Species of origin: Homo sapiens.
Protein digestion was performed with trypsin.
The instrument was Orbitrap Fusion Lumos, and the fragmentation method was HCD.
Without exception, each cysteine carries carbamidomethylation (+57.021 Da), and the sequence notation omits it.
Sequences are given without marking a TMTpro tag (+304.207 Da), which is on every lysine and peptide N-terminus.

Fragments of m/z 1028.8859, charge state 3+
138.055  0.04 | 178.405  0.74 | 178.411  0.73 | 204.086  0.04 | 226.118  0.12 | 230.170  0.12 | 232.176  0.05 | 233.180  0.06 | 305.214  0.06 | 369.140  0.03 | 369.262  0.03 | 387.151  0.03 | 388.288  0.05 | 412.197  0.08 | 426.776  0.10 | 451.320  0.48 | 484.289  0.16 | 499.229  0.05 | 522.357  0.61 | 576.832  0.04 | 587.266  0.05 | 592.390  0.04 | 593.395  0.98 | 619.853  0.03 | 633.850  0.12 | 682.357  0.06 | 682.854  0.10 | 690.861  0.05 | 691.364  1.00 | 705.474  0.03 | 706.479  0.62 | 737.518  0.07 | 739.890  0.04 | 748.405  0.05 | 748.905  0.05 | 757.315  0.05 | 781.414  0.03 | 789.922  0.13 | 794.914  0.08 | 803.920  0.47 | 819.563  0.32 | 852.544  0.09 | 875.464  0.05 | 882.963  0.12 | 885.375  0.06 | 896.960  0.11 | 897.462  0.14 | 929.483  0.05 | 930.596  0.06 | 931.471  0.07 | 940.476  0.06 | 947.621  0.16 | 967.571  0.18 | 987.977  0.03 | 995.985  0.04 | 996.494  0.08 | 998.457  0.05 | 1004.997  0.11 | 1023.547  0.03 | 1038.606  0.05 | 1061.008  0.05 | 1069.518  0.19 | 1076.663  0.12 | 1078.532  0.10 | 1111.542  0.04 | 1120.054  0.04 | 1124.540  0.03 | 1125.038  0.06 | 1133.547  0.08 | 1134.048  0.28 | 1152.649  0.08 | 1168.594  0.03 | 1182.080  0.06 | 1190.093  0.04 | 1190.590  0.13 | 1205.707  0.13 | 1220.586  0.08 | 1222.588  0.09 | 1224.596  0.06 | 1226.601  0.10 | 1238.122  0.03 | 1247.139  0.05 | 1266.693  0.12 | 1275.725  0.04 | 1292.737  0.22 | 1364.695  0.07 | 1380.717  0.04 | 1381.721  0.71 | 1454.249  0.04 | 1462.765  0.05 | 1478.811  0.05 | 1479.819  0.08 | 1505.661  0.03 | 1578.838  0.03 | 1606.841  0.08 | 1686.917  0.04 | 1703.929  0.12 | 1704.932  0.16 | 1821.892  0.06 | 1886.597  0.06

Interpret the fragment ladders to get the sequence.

The precursor at m/z 1028.8859 with charge 3+ has a neutral mass of 3083.636 Da.

The y ions, taken from the C-terminus, build up from water plus a proton (19.018):
y1 451.320: +432.302 = K(+304.21)
y2 522.357: +71.037 = A
y3 593.395: +71.038 = A
y4 706.479: +113.084 = L/I
y5 819.563: +113.084 = L/I
y6 947.621: +128.058 = Q
y7 1076.663: +129.042 = E
y8 1205.707: +129.044 = E
y9 1292.737: +87.030 = S
y10 1478.811: +186.074 = W
y12 1703.929: +225.118 = possibly P + Q (order not shown)
From the end of the y ladder to the whole peptide (MH+): 1380.71 = a gap, left open

b ladder as read from the N-terminus, with a proton (1.007) as the base:
b1 737.518: +736.511 = K(+304.21) with the terminal +304.21
b2 852.544: +115.026 = D
b3 967.571: +115.027 = D
b4 1038.606: +71.035 = A
b5 1152.649: +114.043 = N
b6 1266.693: +114.044 = N
b7 1381.721: +115.028 = D
b9 1606.841: +225.120 = possibly P + Q (order not shown)

Sequence with mass gaps: KDDANND[225.120]WSEEQLLAAK. Any L could be I.

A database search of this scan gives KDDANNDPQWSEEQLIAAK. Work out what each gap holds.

225.120 = PQ (calculated 225.111)
Its calculated mass is 3083.635 Da, and the precursor gives 3083.636.

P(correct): 99%
Assignments:
* 226.118 = int. PQ
* 305.214 = intact tag
* 369.140 = int. EEQ-18
* 369.262 = b1(2+)
* 387.151 = int. EEQ
* 412.197 = int. PQW
* 426.776 = b2(2+)
* 451.320 = y1
* 484.289 = b3(2+)
* 499.229 = int. PQWS
* 522.357 = y2
* 576.832 = b5(2+)
* 593.395 = y3
* 633.850 = b6(2+)
* 682.357 = b7-18(2+)
* 682.854 = b7-17(2+)
* 691.364 = b7(2+)
* 706.479 = y4
* 737.518 = b1
* 739.890 = b8(2+)
* 757.315 = int. PQWSEE
* 794.914 = b9-18(2+)
* 803.920 = b9(2+)
* 819.563 = y5
* 852.544 = b2
* 896.960 = b10(2+)
* 897.462 = b10(2+) iso1
* 930.596 = y6-17
* 931.471 = b11-18(2+)
* 940.476 = b11(2+)
* 947.621 = y6
* 967.571 = b3
* 995.985 = b12-18(2+)
* 996.494 = b12-18(2+) iso1
* 1004.997 = b12(2+)
* 1038.606 = b4
* 1061.008 = b13-17(2+)
* 1069.518 = b13(2+)
* 1076.663 = y7
* 1124.540 = b14-18(2+)
* 1125.038 = b14-17(2+)
* 1133.547 = b14(2+)
* 1152.649 = b5
* 1190.093 = b15(2+)
* 1205.707 = y8
* 1238.122 = b16-17(2+)
* 1266.693 = b6
* 1292.737 = y9
* 1364.695 = b7-17
* 1381.721 = b7
* 1478.811 = y10
* 1479.819 = y10 iso1
* 1578.838 = a9
* 1606.841 = b9
* 1686.917 = y12-17
* 1703.929 = y12
* 1704.932 = y12 iso1